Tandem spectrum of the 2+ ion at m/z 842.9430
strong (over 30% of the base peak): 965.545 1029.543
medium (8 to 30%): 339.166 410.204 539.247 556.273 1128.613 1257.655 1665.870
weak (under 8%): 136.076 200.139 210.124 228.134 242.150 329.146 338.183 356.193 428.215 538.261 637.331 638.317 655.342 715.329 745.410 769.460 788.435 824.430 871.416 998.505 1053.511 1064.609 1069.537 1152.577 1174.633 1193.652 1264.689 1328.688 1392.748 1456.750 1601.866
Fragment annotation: none
First choice: unknown
Neutral mass: 1683.871 Da

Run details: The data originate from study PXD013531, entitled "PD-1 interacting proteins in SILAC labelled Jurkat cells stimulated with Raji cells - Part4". The sample originates from Homo sapiens. The sample: strain: Jurkat T cells with heavy-labelled Raji B cells; material: PD-1-OST affinity-purified complexes from cell lysate; extract: Strep-Tactin affinity purification. Protease for the digest: trypsin. The measurements were made on Orbitrap Fusion Lumos. Fragment m/z values are singly charged equivalents where a charge could be assigned, and as recorded otherwise.